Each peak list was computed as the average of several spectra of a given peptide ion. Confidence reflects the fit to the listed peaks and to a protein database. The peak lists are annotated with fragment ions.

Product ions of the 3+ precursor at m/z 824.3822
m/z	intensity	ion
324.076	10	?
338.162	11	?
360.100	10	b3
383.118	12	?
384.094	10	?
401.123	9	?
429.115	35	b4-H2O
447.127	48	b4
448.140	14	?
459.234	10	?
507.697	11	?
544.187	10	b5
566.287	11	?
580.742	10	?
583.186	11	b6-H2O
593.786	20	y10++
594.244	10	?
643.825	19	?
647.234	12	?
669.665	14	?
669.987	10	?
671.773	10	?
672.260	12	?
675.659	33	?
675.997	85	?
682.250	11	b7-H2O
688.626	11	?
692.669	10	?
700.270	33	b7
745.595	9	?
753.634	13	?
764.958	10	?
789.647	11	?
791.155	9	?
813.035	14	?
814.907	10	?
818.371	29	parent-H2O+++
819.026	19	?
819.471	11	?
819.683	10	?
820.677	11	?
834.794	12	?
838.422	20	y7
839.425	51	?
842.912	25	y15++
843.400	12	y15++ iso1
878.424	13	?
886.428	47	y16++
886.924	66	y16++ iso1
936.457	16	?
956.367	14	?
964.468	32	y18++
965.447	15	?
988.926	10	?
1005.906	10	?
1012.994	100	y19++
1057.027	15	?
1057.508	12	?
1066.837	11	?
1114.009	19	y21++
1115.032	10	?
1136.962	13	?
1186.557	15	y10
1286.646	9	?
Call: EDDSPGVSGENVVGYQPLTNEHK [probable]
Modifications: none | Formula: C104H159N29O41 | Monoisotopic mass: 2470.1248 Da | Explained intensity: 45% | Bonds covered: 8 of 22 | Residues whose order the peaks leave open: E1-D2, G6-V7, G9-V13, G14-Q16, P17-K23

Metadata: The sample comes from Zea mays. Note that fragmentation was by CID.